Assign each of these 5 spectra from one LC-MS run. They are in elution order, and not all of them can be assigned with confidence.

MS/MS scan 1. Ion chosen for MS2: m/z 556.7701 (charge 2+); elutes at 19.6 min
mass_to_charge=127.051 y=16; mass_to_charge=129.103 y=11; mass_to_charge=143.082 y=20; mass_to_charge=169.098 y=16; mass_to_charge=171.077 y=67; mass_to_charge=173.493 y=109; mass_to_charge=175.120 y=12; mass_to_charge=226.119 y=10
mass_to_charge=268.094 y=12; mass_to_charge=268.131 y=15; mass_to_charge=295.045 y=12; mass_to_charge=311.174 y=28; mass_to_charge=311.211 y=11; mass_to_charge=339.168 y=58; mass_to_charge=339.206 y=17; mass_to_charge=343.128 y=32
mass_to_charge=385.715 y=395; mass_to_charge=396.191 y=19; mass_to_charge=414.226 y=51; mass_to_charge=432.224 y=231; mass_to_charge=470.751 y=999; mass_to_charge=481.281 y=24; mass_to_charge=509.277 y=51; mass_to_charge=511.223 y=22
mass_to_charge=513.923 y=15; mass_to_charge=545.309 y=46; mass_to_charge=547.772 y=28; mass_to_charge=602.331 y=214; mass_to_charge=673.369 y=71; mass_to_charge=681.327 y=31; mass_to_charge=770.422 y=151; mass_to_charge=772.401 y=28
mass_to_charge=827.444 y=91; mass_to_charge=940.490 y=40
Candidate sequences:
1. GDP[Oxidation]GPAGLP[Oxidation]GSR, probability 75%
Peaks accounted for:
- y1 +R, 175.120
- y4 +P[Oxidation]GS, 432.224
- y5 +L, 545.309
- y6 +G, 602.331
- y7 +A, 673.369
- y8 +P, 770.422
- y8^2+, 385.715
- y9 +G, 827.444
- y9^2+, 414.226
- y10 +P[Oxidation], 940.490
- y10^2+, 470.751
- b4, 343.128
- b6 +PA, 511.223
- b8 +GL, 681.327
- b3-H2O, 268.094
- parent-H2O^2+, 547.772
- int P[Oxidation]G-CO, 143.082
- int PA, 169.098
- int P[Oxidation]G, 171.077
- int GPA, 226.119
- int P[Oxidation]GP, 268.131
- int P[Oxidation]GPA, 339.168
- int PAGL, 339.206
- int P[Oxidation]GPAG, 396.191
- int P[Oxidation]GPAGL, 509.277

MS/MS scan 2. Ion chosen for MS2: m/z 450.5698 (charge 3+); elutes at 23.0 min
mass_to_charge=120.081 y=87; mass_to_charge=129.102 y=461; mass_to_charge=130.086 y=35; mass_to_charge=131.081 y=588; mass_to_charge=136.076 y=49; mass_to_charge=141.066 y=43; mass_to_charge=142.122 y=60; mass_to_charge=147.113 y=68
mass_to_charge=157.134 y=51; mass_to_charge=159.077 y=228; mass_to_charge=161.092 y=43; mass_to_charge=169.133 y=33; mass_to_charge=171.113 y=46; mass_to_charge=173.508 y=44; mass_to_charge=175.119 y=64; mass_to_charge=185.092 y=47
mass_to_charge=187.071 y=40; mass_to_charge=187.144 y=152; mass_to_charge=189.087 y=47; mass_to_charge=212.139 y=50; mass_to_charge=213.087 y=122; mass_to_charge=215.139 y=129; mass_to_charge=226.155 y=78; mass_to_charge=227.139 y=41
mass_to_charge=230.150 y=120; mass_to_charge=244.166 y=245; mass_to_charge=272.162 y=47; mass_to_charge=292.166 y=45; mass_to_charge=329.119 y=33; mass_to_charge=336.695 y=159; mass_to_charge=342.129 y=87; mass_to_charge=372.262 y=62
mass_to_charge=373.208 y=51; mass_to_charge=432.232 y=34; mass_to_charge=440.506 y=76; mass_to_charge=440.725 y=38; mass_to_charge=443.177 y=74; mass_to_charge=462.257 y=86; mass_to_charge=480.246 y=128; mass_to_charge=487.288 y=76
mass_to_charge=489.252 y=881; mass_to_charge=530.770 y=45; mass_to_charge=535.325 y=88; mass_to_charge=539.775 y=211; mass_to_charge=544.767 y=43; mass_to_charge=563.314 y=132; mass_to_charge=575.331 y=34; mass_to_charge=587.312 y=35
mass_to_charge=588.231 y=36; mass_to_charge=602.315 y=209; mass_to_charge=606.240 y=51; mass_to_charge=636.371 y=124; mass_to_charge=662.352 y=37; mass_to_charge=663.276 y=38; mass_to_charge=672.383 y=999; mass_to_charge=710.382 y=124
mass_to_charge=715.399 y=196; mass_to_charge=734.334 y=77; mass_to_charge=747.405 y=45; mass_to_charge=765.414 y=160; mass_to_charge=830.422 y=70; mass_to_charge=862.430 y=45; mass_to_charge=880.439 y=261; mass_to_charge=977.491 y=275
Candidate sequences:
1. SALTPDETYKPK, probability 99%
Calculated monoisotopic mass: 1348.6874 Da
Peaks accounted for:
- y1 +K, 147.113
- y2 +P, 244.166
- y3 +K, 372.262
- y4 +Y, 535.325
- y5 +T, 636.371
- y6 +E, 765.414
- y7 +D, 880.439
- y7^2+, 440.725
- y8 +P, 977.491
- y8^2+, 489.252
- y9^2+ +T, 539.775
- b2 +SA, 159.077
- b3 +L, 272.162
- b4 +T, 373.208
- y1-H2O, 129.102
- y1-NH3, 130.086
- y2-H2O, 226.155
- y2-NH3, 227.139
- y6-H2O, 747.405
- y7-H2O, 862.430
- y8-H2O^2+, 480.246
- y9-H2O^2+, 530.770
- y10-H2O^2+, 587.312
- b2-H2O, 141.066
- b10-H2O^2+, 544.767
- a2, 131.081
- int PD-CO, 185.092
- int LT-CO, 187.144
- int PD, 213.087
- int LT, 215.139
- int YK, 292.166
- int PDE, 342.129
- int TPDE, 443.177
- int PDETY, 606.240
- int PDETYK, 734.334
- imm. Y, 136.076

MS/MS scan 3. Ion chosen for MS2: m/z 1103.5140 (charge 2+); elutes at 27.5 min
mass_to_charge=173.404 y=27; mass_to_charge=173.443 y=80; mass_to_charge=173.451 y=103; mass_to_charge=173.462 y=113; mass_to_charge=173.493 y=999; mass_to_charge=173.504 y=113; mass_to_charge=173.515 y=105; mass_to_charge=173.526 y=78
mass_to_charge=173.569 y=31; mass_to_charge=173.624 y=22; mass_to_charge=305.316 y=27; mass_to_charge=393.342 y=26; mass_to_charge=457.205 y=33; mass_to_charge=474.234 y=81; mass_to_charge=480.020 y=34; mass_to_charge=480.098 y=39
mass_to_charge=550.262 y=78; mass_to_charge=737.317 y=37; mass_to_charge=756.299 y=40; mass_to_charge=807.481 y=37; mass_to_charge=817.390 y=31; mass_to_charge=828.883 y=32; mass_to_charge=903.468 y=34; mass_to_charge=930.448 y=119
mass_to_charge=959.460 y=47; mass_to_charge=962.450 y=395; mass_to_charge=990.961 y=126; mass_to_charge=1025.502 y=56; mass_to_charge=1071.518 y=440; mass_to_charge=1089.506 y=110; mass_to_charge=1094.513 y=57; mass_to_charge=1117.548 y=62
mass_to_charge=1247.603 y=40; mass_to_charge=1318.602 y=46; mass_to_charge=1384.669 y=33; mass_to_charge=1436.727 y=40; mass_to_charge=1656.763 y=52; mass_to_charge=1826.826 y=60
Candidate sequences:
1. GPAGPP[Oxidation]GPP[Oxidation]GAAGTP[Oxidation]GLQGM[Oxidation]P[Oxidation]GER, probability 35%
Peaks accounted for:
- y4, 474.234
- y10, 1089.506
- y13 +AGT, 1318.602
- y17, 1656.763
- y17^2+, 828.883
- y19 +P[Oxidation]G, 1826.826
- y20^2+ +P, 962.450
- y21^2+ +G, 990.961
- b7, 550.262
- b10 +PP[Oxidation]G, 817.390
- b12 +AA, 959.460
- b14 +GT, 1117.548
- y4-NH3, 457.205
- y10-CH4SO, 1025.502
- y20-CH4SO^2+, 930.448
- parent-CH4SO^2+, 1071.518
- parent-H2O^2+, 1094.513

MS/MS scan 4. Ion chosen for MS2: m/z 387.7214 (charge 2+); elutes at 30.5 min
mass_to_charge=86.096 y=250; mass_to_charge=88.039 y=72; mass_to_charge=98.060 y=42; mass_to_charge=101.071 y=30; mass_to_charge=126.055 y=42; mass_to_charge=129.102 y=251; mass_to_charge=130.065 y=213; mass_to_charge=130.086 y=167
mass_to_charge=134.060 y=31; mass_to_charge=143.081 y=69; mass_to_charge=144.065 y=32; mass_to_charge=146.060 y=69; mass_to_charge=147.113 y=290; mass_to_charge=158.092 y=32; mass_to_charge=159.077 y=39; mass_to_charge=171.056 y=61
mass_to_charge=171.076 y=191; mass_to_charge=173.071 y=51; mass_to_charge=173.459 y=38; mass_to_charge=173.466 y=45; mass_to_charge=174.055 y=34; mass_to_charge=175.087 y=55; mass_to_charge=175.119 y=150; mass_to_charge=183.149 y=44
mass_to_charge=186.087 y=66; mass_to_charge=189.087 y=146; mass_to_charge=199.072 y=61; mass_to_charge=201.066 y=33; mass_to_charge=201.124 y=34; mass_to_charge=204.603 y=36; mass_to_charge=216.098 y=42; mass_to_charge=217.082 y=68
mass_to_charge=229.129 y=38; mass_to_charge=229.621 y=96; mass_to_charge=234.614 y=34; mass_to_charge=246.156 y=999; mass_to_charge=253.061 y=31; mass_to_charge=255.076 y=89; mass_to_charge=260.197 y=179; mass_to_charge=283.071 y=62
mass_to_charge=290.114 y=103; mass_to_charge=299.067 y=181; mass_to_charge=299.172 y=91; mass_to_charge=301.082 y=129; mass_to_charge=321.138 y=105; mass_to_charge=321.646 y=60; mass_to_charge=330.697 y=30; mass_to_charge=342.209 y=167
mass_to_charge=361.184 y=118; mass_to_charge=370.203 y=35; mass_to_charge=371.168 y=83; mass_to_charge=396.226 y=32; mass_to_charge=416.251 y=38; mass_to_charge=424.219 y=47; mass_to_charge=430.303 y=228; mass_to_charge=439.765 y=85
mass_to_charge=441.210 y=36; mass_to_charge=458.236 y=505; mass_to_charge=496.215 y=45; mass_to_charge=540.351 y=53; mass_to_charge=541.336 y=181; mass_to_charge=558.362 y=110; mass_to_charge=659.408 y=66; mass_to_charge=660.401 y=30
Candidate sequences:
1. [Formyl]-TSQGIIK, probability 55%
2. TS[Formyl]QGIIK, probability 25%
3. T[Formyl]SQGIIK, probability 5%
Peaks accounted for (best match):
- y1 +K, 147.113
- y2 +I, 260.197
- y4 +GI, 430.303
- y5 +Q, 558.362
- b2 +[Formyl]-TS, 217.082
- y1-H2O, 129.102
- y1-NH3, 130.086
- y5-NH3, 541.336
- b2-H2O, 199.072
- a2, 189.087
- int QGI, 299.172
- imm. L/I, 86.096
- imm. Q, 101.071

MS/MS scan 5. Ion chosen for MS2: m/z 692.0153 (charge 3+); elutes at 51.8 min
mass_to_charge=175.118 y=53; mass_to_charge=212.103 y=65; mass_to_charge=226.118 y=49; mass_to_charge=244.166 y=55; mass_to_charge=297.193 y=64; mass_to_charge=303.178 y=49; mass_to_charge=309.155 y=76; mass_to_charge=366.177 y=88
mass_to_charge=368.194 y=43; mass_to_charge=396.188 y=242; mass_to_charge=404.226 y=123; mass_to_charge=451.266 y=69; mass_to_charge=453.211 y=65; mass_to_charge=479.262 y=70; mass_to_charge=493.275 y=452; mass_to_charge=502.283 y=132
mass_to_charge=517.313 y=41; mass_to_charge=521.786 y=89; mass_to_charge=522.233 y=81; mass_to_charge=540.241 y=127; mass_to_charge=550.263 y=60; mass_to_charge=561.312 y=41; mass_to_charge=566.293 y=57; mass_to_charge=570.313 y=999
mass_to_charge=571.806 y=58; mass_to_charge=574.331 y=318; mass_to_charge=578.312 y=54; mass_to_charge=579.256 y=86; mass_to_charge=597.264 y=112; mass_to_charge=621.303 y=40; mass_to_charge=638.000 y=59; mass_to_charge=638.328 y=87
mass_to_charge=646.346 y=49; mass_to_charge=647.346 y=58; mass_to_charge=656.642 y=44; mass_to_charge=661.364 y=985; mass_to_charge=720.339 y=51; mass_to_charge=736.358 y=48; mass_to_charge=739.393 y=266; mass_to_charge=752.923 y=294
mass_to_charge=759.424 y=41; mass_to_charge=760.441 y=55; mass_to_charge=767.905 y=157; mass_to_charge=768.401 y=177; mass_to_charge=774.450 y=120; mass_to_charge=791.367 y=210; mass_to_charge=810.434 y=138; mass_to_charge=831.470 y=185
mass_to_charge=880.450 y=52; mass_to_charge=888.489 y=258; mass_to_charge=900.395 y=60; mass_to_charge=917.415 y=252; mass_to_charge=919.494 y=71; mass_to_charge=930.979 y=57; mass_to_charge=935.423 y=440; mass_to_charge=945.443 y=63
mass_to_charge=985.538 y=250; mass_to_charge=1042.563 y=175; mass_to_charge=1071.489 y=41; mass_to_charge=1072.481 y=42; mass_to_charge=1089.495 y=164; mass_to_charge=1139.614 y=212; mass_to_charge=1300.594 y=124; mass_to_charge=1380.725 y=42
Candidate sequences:
1. GSP[Oxidation]GPQGPP[Oxidation]GAPGPGGISGITGAR, probability 65%
Peaks accounted for:
- y1 +R, 175.118
- y3 +GA, 303.178
- y4 +T, 404.226
- y5 +I, 517.313
- y6 +G, 574.331
- y7 +S, 661.364
- y8 +I, 774.450
- y9 +G, 831.470
- y10 +G, 888.489
- y11 +P, 985.538
- y11^2+, 493.275
- y12 +G, 1042.563
- y12^2+, 521.786
- y13 +P, 1139.614
- y13^2+, 570.313
- y16 +P[Oxidation]GA, 1380.725
- y17^2+ +P, 739.393
- y18^2+ +G, 767.905
- b6, 540.241
- b7 +G, 597.264
- b11, 935.423
- b13 +PG, 1089.495
- b16 +PGG, 1300.594
- y13-H2O^2+, 561.312
- b6-H2O, 522.233
- b7-H2O, 579.256
- b11-H2O, 917.415
- b13-H2O, 1071.489
- b13-NH3, 1072.481
- int GPG, 212.103
- int PQ, 226.118
- int PGPG, 309.155
- int PGPGG, 366.177
- int P[Oxidation]GPQ, 396.188
- int P[Oxidation]GPQG, 453.211
- int PGPGGI, 479.262
- int P[Oxidation]GPQGP, 550.263
- y18^2+ isotope, 768.401

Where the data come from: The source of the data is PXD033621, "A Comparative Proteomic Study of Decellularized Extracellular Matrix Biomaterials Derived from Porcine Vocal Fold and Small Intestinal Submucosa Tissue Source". The material is from Sus scrofa. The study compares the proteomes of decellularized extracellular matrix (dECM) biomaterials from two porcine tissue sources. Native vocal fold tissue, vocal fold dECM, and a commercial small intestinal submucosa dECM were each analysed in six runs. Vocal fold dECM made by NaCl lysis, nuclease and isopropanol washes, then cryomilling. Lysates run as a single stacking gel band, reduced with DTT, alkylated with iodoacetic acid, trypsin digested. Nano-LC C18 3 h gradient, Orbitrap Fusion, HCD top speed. Sample conditions: material: vocal fold; treatment: native (not decellularized). The proteins had been digested by trypsin. Measurements were performed with Orbitrap Fusion as the instrument.